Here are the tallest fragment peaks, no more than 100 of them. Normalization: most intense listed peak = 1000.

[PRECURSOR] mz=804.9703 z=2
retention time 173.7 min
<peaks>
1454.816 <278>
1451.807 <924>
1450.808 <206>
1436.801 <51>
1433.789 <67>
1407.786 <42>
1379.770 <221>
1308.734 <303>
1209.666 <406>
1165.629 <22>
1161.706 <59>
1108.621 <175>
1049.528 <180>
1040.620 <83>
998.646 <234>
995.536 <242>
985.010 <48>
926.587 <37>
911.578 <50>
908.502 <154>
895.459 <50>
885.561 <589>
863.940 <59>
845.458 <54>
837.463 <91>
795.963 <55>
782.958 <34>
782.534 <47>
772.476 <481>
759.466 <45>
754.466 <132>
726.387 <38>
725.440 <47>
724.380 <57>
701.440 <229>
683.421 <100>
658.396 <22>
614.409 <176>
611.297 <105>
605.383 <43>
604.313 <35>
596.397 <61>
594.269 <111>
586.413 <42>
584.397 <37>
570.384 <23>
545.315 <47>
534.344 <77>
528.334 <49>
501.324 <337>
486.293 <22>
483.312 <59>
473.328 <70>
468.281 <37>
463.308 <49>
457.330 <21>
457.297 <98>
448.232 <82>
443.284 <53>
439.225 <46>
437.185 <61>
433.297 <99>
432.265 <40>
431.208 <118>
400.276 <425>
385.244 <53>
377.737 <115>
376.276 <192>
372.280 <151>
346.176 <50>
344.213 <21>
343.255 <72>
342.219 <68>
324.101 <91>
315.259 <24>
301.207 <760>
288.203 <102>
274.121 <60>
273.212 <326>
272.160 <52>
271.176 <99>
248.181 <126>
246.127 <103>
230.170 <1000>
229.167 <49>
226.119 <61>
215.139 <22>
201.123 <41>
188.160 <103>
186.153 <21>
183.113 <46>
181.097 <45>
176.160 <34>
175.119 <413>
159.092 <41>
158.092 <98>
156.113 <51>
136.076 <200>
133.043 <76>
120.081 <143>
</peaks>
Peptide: (tmt)-AVTLSALIYC(cam)LR
Estimated confidence: 99%
Modified residues: a TMT 6/10/11-plex tag on the N-terminus and carbamidomethylation on C10
Calculated monoisotopic mass: 1607.9272 Da
Precursor mass error: -0.7 ppm
Intensity explained: 65%
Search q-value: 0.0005
Protein match: 5-oxoprolinase (OPLAH, O14841)
Protein's organism: Homo sapiens
Observed mass: 1607.926 Da
Residues whose order the peaks leave open: none
Fragment assignments: tag ion (230.170), b1 (301.207), b7 (885.561), b6 (772.476), b2 (400.276), y1 (175.119), y10 (1209.666), b3 (501.324), a1 (273.212), y11 (1308.734), y8 (995.536), b8 (998.646), b5 (701.440), Y immonium (136.076), b4 (614.409), y9 (1108.621), y7 (908.502), a2 (372.280), b6-H2O (754.466), y3-NH3 (431.208), y4-NH3 (594.269), y4 (611.297), internal C(cam)L-CO (246.127), y2 (288.203), y2-NH3 (271.176), y1-NH3 (158.092), y6 (837.463), internal YC(cam) (324.101), y3 (448.232), C(cam) immonium (133.043), a3 (473.328), b4-H2O (596.397), internal IYC(cam) (437.185), internal C(cam)L (274.121), b3-H2O (483.312), b9 (1161.706), y5 (724.380), precursor-H2O 2+ (795.963), internal LSAL (385.244), internal LSA (272.160), internal VT-H2O (183.113), a4 (586.413), internal VT (201.123), internal TL (215.139)

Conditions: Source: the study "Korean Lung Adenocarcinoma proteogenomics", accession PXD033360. Sample origin: Homo sapiens. The enzyme used for digestion was trypsin. MS instrument: Q Exactive | fragmentation: HCD.